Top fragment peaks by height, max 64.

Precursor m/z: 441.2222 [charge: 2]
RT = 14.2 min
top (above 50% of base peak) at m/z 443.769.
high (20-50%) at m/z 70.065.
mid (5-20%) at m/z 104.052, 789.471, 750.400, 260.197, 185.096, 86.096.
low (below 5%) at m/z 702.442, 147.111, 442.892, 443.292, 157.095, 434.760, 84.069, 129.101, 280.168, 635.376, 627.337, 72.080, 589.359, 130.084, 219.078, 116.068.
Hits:
* MDDLFLK | 0.98
PTMs: none
Molecular formula: C40H64N8O12S
Theoretical neutral mass: 880.4364 Da
Mass error: -7.5 ppm
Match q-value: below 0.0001
From protein: Aminoacyl-adenylate hydrolase/purine nucleoside phosphoramidase (hinT, Q88QR0)
Measured neutral mass: 880.430 Da
Peak annotations: 86.10 = imm. L/I; 104.05 = imm. M; 129.10 = y1-18; 130.08 = y1-17; 147.11 = y1; 219.08 = a2; 260.20 = y2; 635.38 = y5; 750.40 = y6

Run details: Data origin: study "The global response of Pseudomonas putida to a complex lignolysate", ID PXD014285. The biological source of the sample is Pseudomonas putida KT2440. Cell pellet proteins extracted, quantified by BioRad DC assay, reduced, alkylated, trypsin digested; 20 ug peptides analysed on Agilent 1290 UHPLC coupled to 6550 iFunnel Q-TOF. Conditions of this sample: strain: KT2440; material: cell pellet; time: 10 hours. Cleavage enzyme: trypsin. Measured on 6550 iFunnel Q-TOF LC/MS.